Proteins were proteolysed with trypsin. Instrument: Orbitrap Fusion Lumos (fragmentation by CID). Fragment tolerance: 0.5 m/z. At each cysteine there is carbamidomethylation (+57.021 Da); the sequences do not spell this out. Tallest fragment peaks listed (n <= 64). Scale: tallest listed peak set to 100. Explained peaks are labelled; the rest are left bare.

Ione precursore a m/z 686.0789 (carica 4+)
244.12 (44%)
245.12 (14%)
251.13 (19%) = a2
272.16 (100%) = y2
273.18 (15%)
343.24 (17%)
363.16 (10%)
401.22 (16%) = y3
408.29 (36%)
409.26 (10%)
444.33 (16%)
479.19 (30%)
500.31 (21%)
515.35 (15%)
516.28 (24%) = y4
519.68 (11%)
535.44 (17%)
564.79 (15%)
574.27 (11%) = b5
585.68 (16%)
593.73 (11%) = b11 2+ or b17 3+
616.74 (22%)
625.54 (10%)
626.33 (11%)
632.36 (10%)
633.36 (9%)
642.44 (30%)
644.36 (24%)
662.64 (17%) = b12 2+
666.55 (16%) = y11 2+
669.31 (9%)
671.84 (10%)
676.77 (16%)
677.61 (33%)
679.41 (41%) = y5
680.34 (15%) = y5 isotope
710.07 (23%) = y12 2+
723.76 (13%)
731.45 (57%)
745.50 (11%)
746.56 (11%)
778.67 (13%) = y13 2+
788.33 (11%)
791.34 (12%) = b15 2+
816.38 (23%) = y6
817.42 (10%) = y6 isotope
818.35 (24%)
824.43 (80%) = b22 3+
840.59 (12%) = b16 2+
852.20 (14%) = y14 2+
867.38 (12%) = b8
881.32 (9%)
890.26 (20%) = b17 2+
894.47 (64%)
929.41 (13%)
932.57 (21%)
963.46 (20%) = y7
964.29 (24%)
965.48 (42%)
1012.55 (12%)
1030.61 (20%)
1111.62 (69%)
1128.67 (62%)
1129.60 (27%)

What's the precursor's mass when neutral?
Take the m/z, subtract 1.00728, multiply what remains by 4, and you get 2740.286 Da.

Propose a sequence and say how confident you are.
1) DYTGHGVHTAFHSGLVVFHYDEPR (confidence 99%)

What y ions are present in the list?
y2, y3, y4, y5, y6, y7, y11, y12, y13 and y14.

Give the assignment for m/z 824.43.
The m/z 824.43 peak is b22 3+, meaning the first 22 residues (DYTGHGVHTAFHSGLVVFHYDE), charge 3+.

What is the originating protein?
Methionine aminopeptidase (map, U1EVP3), residues 199 to 222.

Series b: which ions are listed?
b5, b8, b12, b15, b16, b17 and b22.